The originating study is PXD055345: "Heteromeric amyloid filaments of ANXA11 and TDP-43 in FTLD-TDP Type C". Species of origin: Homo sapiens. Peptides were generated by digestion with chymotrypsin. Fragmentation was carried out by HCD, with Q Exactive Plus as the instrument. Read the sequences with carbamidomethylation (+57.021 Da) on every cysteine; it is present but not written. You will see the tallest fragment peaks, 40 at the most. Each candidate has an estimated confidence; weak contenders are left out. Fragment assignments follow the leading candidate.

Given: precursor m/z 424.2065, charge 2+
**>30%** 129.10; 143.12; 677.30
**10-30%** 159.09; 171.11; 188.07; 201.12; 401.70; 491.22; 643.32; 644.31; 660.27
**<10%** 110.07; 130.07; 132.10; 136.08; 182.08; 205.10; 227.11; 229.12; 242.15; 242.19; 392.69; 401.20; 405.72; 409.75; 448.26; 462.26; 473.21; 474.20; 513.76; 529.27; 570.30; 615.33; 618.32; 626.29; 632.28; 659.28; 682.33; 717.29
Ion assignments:
mz,ion
205.10,y_1
677.30,y_5
171.11,b_2
529.27,b_5
643.32,b_6
659.28,y_5-H2O
660.27,y_5-NH3
626.29,b_6-NH3
143.12,a_2
615.33,a_6
201.12,internal IS
473.21,internal SRDN
159.09,imm(W)
Best candidate: GISRDNW [90%]
Modifications: none; Calculated mass: 846.3984 Da; Error: +0.0 ppm; Matched intensity: 60%; Source protein: Small ribosomal subunit protein eS8 (RPS8, P62241); Residues: 2-8; Taxon: Homo sapiens; Stretches of unproven order: G1-I2, S3-D5